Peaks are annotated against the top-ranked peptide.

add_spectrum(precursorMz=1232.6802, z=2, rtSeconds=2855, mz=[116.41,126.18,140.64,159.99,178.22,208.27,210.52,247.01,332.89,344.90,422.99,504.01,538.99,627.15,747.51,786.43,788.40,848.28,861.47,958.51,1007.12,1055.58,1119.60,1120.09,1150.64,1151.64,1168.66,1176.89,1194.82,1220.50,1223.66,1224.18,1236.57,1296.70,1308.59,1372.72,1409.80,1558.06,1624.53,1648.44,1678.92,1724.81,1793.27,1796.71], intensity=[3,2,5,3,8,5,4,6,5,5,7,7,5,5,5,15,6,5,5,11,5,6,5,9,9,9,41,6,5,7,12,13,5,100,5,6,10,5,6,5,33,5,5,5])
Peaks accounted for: 788.40 = y8, 958.51 = y10, 1296.70 = y13, 1409.80 = y14, 1678.92 = y17, 1119.60 = y23(2+), 786.43 = b8, 1055.58 = b11, 1168.66 = b12, 1150.64 = b12-H2O, 1151.64 = b12-NH3, 1223.66 = parent-H2O(2+), 1224.18 = parent-NH3(2+)
Putative peptide: LLGSLNSTPTAIPQLGLAANQTGAR (90%)
Mods: none
Calculated mass: 2463.3445 Da
Matched intensity: 62%
Cleavages seen: 6 of 24
Neutral mass: 2463.346 Da

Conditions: Sample conditions: run type: standard. Fragmentation used: HCD. Origin: chemical peptide synthesis.